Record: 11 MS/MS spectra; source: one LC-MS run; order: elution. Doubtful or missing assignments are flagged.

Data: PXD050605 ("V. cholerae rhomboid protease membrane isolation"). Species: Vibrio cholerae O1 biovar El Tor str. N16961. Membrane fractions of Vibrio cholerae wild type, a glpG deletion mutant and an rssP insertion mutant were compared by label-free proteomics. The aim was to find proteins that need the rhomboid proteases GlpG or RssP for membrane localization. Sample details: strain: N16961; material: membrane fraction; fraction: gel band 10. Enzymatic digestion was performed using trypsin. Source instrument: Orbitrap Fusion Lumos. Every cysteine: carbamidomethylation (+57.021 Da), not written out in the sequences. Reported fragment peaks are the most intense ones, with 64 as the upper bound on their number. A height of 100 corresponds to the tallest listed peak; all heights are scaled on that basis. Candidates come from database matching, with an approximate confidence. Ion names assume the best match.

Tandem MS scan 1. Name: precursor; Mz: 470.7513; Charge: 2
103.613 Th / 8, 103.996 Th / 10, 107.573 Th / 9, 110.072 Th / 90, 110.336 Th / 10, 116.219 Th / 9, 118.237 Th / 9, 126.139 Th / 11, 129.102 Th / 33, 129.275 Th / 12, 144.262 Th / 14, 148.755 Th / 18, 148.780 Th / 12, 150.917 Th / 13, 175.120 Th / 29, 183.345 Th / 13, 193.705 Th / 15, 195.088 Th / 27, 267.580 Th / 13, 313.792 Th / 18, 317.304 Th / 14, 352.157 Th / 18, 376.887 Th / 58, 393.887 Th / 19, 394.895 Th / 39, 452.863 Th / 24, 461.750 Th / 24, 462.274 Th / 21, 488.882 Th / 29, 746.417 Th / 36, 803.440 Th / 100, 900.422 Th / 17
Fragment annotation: 175.120 (y1 +R), 746.417 (y7), 803.440 (y8 +G), 195.088 (b2 +HG), 461.750 (p-H2O++), 110.072 (immonium H)
Peptide matches:
* HGSTQALAR [90%]
Chemical formula: C38H65N15O13; Calculated monoisotopic mass: 939.4886 Da

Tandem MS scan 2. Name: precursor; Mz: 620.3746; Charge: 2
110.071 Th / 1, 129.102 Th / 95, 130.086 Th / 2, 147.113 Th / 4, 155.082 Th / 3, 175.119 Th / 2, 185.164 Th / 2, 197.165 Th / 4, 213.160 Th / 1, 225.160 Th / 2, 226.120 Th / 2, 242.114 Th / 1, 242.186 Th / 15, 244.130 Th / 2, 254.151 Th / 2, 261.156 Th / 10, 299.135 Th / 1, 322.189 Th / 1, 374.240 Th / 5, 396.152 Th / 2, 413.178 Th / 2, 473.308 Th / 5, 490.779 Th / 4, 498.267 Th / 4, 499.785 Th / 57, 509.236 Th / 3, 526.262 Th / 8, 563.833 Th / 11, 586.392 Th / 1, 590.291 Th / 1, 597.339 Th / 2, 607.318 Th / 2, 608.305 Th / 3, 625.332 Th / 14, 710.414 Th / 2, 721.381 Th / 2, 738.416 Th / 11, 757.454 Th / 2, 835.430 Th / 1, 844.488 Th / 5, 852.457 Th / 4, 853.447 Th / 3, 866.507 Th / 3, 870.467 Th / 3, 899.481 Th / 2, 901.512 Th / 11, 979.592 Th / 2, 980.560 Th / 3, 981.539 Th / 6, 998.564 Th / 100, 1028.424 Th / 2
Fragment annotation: 175.119 (y1 +R), 998.564 (y9), 499.785 (y9++), 242.186 (b2 +KI), 738.416 (b7), 866.507 (y8-H2O), 980.560 (y9-H2O), 981.539 (y9-NH3), 490.779 (y9-H2O++), 225.160 (b2-NH3), 721.381 (b7-NH3)
Peptide matches:
* KINDGIPILTR [65%]
* something else [35%]

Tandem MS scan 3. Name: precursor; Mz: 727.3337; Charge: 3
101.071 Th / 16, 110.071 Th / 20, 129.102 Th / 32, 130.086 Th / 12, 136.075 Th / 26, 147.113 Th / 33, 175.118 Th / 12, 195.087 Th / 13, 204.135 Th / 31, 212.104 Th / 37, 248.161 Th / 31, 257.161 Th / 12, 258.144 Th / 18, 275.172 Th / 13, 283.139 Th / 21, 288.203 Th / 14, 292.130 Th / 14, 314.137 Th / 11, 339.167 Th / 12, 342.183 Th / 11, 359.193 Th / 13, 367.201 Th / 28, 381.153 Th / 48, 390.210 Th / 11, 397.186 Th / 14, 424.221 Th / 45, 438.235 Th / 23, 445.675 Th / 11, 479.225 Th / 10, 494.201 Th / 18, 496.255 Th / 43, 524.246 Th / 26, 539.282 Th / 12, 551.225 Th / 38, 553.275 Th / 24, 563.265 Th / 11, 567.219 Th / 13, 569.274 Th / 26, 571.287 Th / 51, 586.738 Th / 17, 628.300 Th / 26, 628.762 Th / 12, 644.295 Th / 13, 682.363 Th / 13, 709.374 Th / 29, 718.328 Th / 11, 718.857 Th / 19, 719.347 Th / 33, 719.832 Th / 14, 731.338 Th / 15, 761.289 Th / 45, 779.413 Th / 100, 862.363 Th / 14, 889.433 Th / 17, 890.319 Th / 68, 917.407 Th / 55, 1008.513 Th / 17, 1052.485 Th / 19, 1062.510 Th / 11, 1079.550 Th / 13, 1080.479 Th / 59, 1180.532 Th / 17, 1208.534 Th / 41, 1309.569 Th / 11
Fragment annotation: 147.113 (y1 +K), 275.172 (y2 +Q), 438.235 (y3 +Y), 569.274 (y4 +M), 682.363 (y5 +L), 779.413 (y6 +P), 390.210 (y6++), 1008.513 (y8 +TQ), 1079.550 (y9 +A), 195.087 (b2 +HG), 761.289 (b7), 381.153 (b7++), 445.675 (b8++ +E), 494.201 (b9++ +P), 551.225 (b10++ +N), 586.738 (b11++ +A), 129.102 (y1-H2O), 130.086 (y1-NH3), 257.161 (y2-H2O), 258.144 (y2-NH3), 496.255 (y8-NH3++), 1062.510 (y9-NH3), 314.137 (b3-H2O), 628.762 (b12-NH3++), 283.139 (int PNA), 342.183 (int PLM), 101.071 (immonium Q), 110.071 (immonium H), 136.075 (immonium Y)
Peptide matches:
* HGHNEADEPNATQPLMYQK [99%]
Chemical formula: C92H138N28O32S; Calculated monoisotopic mass: 2178.9753 Da

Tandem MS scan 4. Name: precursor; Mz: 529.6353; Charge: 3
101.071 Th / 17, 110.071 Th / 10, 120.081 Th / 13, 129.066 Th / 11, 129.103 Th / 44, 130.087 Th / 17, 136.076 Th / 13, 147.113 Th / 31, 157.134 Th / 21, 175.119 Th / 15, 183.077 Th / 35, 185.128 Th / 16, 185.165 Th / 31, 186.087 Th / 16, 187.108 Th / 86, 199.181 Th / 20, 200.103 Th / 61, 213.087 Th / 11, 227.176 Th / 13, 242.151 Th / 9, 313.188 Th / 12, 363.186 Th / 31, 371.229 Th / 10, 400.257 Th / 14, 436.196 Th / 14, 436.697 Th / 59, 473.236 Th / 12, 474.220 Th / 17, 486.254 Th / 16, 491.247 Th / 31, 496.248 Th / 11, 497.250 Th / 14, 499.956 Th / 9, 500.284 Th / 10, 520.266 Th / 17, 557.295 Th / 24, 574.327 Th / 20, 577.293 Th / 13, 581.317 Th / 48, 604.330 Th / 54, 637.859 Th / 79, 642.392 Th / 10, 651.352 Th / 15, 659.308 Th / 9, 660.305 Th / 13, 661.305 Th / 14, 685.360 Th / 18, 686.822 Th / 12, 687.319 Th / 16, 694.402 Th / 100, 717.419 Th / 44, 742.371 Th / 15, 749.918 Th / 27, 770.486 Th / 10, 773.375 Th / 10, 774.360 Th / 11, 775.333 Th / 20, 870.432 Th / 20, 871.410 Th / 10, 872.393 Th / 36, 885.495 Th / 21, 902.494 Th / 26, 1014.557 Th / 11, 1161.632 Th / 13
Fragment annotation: 147.113 (y1 +K), 400.257 (y4 +PGV), 642.392 (y6 +KN), 770.486 (y7 +K), 1014.557 (y9 +ED), 1161.632 (y10 +F), 581.317 (y10++), 637.859 (y11++ +L), 694.402 (y12++ +I), 200.103 (b2 +AQ), 313.188 (b3 +I), 129.103 (y1-H2O), 130.087 (y1-NH3), 749.918 (y13-NH3++), 183.077 (b2-NH3), 685.360 (b6-NH3), 101.071 (immonium Q), 120.081 (immonium F)
Peptide matches:
* AQILFEDKKNPGVK [99%]
Chemical formula: C72H119N19O21; Calculated monoisotopic mass: 1585.8828 Da
Another precursor seems to contribute: KLEDAQGQLIQSEK, charge 3, m/z 529.62; its peaks: 363.186 (y3), 371.229 (b3), 486.254 (b4), 491.247 (y4), 557.295 (b5), 604.330 (y5), 717.419 (y6), 742.371 (b7), 870.432 (b8), 902.494 (y8)

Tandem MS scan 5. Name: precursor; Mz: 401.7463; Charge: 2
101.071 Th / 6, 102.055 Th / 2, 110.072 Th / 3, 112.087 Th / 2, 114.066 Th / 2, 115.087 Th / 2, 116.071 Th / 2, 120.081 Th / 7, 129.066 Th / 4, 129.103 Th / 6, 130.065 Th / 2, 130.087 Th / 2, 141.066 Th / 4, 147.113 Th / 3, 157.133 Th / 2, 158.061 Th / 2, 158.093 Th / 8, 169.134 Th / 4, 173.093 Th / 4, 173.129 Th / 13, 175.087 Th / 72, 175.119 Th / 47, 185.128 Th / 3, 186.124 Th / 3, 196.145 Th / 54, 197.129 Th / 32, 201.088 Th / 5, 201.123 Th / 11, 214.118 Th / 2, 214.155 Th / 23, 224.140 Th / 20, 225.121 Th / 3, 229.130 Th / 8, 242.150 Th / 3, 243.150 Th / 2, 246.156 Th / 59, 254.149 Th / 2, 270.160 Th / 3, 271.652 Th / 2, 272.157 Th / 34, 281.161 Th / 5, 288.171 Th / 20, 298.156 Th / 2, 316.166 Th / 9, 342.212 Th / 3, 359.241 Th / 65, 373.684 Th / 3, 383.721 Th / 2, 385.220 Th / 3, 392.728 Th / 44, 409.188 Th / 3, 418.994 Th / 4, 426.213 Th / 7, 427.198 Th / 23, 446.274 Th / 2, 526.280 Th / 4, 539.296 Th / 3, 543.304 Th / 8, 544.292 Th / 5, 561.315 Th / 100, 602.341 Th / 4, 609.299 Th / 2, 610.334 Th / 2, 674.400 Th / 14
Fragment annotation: 147.113 (y1 +K), 214.118 (b2 +VN), 129.103 (y1-H2O), 130.087 (y1-NH3), 186.124 (a2)
Peptide matches:
* VNVVLMK [30%]
* ILESLAR with an M+1 precursor [15%]
* something else [55%]

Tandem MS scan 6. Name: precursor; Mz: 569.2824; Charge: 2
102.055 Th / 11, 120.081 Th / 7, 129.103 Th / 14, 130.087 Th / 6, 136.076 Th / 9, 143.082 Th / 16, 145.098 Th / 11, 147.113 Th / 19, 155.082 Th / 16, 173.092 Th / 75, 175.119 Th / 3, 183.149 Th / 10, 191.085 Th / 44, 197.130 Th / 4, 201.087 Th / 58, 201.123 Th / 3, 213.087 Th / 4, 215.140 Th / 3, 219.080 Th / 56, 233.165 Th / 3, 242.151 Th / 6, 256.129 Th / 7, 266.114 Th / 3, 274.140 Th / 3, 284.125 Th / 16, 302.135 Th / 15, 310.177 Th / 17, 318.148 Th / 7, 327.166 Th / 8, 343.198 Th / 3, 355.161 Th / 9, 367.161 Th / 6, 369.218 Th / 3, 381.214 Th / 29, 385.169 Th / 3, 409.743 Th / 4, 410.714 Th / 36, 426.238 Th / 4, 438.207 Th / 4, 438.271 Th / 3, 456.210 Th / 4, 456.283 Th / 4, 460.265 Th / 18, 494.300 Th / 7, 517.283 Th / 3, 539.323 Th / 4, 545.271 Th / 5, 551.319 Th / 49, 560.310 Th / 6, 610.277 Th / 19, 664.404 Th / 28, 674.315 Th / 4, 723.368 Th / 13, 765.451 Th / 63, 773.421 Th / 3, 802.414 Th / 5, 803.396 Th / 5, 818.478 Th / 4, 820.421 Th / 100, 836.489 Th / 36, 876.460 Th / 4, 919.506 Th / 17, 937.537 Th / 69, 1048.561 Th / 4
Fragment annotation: 147.113 (y1 +K), 723.368 (y6), 820.421 (y7 +P), 410.714 (y7++), 219.080 (b2 +SM), 318.148 (b3 +V), 129.103 (y1-H2O), 130.087 (y1-NH3), 802.414 (y7-H2O), 803.396 (y7-NH3), 191.085 (a2), 545.271 (int PIGNY), 674.315 (int PIGNYE), 102.055 (immonium E), 136.076 (immonium Y)
Peptide matches:
* SMVPIGNYEK [95%]
Chemical formula: C50H80N12O16S; Calculated monoisotopic mass: 1136.5536 Da
Another precursor seems to contribute: AETATLGIAYK, charge 2, m/z 569.31; its peaks: 201.087 (b2), 302.135 (b3), 310.177 (y2), 381.214 (y3), 494.300 (y4), 551.319 (y5), 664.404 (y6), 765.451 (y7), 836.489 (y8), 937.537 (y9)

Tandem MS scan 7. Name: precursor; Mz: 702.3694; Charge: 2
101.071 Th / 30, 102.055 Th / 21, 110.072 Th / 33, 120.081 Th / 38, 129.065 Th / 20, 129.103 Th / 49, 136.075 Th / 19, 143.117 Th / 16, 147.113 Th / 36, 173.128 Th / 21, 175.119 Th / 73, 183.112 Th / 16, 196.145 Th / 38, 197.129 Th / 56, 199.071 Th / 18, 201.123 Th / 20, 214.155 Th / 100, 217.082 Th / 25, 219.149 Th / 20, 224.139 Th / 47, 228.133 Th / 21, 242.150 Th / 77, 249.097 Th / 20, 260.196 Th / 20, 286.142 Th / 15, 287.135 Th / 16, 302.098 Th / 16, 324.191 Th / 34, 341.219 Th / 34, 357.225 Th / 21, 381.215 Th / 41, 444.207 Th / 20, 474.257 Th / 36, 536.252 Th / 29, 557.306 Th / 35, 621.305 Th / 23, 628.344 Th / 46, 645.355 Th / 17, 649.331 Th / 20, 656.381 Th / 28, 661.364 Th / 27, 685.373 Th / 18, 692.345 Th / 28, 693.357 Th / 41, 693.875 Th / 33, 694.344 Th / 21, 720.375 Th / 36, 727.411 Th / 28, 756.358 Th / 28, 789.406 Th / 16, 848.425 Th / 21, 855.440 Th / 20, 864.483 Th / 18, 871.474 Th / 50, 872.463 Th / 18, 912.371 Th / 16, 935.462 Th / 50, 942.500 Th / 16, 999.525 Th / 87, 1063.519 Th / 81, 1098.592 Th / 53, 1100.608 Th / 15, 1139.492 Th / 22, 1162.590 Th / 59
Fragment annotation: 175.119 (y1 +R), 536.252 (y4 +DM(ox)V), 649.331 (y5 +I), 720.375 (y6 +A), 848.425 (y7 +Q), 935.462 (y8 +S), 1063.519 (y10 +GA), 1162.590 (y11 +V), 242.150 (b2 +QL), 341.219 (b3 +V), 357.225 (y3-CH4SO), 942.500 (y9-CH4SO), 999.525 (y10-CH4SO), 1098.592 (y11-CH4SO), 224.139 (b2-H2O), 324.191 (b3-NH3), 381.215 (b4-NH3), 101.071 (a1), 214.155 (a2), 228.133 (int VGA), 287.135 (int ASQ)
Peptide matches:
* QLVGASQAIDM(ox)VR [99%]
Chemical formula: C58H102N18O20S; Calculated monoisotopic mass: 1402.7238 Da

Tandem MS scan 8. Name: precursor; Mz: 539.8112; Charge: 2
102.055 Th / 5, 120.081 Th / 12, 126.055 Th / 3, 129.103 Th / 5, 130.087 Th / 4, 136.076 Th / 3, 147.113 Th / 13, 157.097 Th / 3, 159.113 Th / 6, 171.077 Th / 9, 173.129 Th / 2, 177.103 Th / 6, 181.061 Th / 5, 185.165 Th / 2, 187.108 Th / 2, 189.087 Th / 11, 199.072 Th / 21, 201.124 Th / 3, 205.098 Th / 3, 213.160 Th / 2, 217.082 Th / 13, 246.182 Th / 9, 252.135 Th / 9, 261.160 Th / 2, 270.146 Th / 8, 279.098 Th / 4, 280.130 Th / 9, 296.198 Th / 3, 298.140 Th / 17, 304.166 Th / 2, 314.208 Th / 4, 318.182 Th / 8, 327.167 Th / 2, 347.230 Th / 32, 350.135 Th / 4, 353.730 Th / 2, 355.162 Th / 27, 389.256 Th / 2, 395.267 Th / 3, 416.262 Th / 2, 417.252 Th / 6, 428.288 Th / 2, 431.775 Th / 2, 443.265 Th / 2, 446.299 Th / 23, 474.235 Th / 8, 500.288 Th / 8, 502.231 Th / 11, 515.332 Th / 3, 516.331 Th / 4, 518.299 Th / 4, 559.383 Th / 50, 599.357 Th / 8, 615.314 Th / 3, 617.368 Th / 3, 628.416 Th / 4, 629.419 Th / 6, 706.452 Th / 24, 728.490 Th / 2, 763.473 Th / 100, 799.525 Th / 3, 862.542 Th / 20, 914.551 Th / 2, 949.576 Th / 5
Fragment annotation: 147.113 (y1 +K), 246.182 (y2 +V), 347.230 (y3 +T), 446.299 (y4 +V), 559.383 (y5 +L), 706.452 (y6 +F), 353.730 (y6++), 763.473 (y7 +G), 862.542 (y8 +V), 431.775 (y8++), 949.576 (y9 +S), 217.082 (b2 +ES), 129.103 (y1-H2O), 130.087 (y1-NH3), 428.288 (y4-H2O), 199.072 (b2-H2O), 298.140 (b3-H2O), 355.162 (b4-H2O), 502.231 (b5-H2O), 615.314 (b6-H2O), 102.055 (a1), 189.087 (a2), 157.097 (int VG), 159.113 (int SV-CO), 173.129 (int VT-CO), 177.103 (int GF-CO), 185.165 (int LV-CO), 187.108 (int SV), 201.124 (int VT), 205.098 (int GF), 213.160 (int LV), 261.160 (int FL), 296.198 (int LVT-H2O), 304.166 (int VGF), 314.208 (int LVT), 318.182 (int GFL), 417.252 (int VGFL), 120.081 (immonium F)
Peptide matches:
* ESVGFLVTVK [99%]
Chemical formula: C50H83N11O15; Calculated monoisotopic mass: 1077.6070 Da
Another precursor seems to contribute: YDAVLVAIGR, charge 2, m/z 538.81; its peaks: 279.098 (b2), 350.135 (b3), 416.262 (y4), 515.332 (y5), 628.416 (y6)

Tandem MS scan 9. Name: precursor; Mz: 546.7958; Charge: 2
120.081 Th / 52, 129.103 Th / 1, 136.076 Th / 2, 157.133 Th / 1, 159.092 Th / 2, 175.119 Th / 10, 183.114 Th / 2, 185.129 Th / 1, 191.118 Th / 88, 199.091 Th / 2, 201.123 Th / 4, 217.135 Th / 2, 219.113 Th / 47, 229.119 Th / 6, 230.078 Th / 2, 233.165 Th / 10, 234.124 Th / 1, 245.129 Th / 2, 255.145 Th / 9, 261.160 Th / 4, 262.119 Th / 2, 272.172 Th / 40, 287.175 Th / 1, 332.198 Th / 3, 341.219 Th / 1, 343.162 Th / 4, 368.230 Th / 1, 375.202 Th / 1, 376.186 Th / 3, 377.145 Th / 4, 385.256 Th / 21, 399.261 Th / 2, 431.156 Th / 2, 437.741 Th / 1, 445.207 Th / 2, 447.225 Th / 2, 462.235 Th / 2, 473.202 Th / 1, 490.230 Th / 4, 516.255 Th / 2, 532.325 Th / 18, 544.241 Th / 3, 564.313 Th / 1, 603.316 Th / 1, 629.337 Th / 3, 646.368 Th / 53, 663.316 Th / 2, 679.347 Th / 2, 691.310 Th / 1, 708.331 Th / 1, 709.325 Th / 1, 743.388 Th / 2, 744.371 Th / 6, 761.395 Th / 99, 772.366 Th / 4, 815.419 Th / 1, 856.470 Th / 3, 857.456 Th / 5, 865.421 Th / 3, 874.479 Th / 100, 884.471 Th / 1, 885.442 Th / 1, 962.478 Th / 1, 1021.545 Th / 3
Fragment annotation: 175.119 (y1 +R), 272.172 (y2 +P), 385.256 (y3 +L), 532.325 (y4 +F), 646.368 (y5 +N), 761.395 (y6 +D), 874.479 (y7 +L), 437.741 (y7++), 1021.545 (y8 +F), 219.113 (b2 +AF), 332.198 (b3 +L), 447.225 (b4 +D), 708.331 (b6 +NF), 255.145 (y2-NH3), 368.230 (y3-NH3), 629.337 (y5-NH3), 743.388 (y6-H2O), 744.371 (y6-NH3), 856.470 (y7-H2O), 857.456 (y7-NH3), 544.241 (b5-NH3), 691.310 (b6-NH3), 191.118 (a2), 201.123 (int LD-CO), 229.119 (int LD), 230.078 (int DN), 233.165 (int FL-CO), 234.124 (int NF-CO), 261.160 (int FL), 262.119 (int NF), 343.162 (int LDN), 375.202 (int NFL), 376.186 (int FLD), 377.145 (int DNF), 490.230 (int FLDN), 120.081 (immonium F)
Peptide matches:
* AFLDNFLPR [99%]
Chemical formula: C52H77N13O13; Calculated monoisotopic mass: 1091.5764 Da

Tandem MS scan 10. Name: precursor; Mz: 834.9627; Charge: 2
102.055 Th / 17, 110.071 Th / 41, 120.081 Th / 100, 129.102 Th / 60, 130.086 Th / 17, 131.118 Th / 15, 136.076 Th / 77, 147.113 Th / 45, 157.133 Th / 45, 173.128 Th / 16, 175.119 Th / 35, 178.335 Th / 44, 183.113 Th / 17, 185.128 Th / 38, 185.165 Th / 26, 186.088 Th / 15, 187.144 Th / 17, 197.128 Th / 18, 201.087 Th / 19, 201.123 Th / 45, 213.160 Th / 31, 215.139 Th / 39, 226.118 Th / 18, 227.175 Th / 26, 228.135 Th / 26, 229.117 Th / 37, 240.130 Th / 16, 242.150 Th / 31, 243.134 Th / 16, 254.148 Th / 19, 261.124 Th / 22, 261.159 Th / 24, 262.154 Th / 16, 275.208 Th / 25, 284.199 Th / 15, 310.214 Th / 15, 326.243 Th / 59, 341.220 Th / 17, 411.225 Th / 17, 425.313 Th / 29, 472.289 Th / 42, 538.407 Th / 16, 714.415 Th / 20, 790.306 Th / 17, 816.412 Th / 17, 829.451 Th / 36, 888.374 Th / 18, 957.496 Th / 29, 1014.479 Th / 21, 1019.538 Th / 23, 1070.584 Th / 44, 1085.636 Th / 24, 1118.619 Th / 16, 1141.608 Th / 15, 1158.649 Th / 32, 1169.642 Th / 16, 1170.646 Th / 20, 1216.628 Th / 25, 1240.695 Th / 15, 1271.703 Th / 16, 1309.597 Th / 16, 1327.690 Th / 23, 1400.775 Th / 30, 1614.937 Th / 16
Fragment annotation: 175.119 (y1 +R), 262.154 (y2 +S), 472.289 (y4 +PL), 714.415 (y6 +LE), 829.451 (y7 +D), 957.496 (y8 +Q), 1070.584 (y9 +L), 1169.642 (y10 +V), 1240.695 (y11 +A), 229.117 (b2 +EV), 411.225 (b4-H2O), 102.055 (a1), 201.123 (a2), 284.199 (int AVL), 341.220 (int VLQ), 1170.646 (y10 13C)
Peptide matches:
* EVLSAVLQDLEPLSR [99%]
Chemical formula: C73H125N19O25; Calculated monoisotopic mass: 1667.9094 Da

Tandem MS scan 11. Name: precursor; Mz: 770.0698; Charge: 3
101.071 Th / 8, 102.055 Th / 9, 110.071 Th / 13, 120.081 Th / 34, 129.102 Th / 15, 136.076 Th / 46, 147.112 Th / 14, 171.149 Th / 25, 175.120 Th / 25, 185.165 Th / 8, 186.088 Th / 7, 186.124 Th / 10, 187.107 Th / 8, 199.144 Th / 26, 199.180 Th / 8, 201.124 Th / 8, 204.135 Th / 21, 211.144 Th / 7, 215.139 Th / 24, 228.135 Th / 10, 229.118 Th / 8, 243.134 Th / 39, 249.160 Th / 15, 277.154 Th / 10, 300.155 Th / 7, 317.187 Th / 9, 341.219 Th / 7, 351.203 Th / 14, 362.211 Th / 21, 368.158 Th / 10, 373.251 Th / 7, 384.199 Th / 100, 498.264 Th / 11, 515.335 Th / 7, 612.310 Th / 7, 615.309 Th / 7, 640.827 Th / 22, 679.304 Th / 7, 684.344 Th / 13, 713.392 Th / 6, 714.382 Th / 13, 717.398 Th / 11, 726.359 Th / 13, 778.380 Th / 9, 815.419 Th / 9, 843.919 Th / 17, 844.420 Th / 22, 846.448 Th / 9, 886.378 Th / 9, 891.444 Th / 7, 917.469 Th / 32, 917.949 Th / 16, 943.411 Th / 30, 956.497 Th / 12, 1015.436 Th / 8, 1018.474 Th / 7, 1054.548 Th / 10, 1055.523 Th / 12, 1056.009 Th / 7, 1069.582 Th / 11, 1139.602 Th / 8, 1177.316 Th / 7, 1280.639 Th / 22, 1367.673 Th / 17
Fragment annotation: 175.120 (y1 +R), 515.335 (y5), 717.398 (y7 +MA), 846.448 (y8 +E), 917.469 (y9 +A), 1054.548 (y10 +H), 1280.639 (y12 +PE), 640.827 (y12++), 1367.673 (y13 +S), 684.344 (y13++), 815.419 (y15++ +YV), 843.919 (y16++ +G), 1055.523 (y19++ +YLF), 199.144 (b2 +VV), 362.211 (b3 +Y), 171.149 (a2), 228.135 (int GVA), 341.219 (int AIGV), 368.158 (int FGY), 102.055 (immonium E), 110.071 (immonium H), 120.081 (immonium F), 136.076 (immonium Y), 844.420 (y16++ 13C)
Peptide matches:
* VVYLFGYVSPEHAEMAIGVAR [90%]
Chemical formula: C107H162N26O29S; Calculated monoisotopic mass: 2307.1722 Da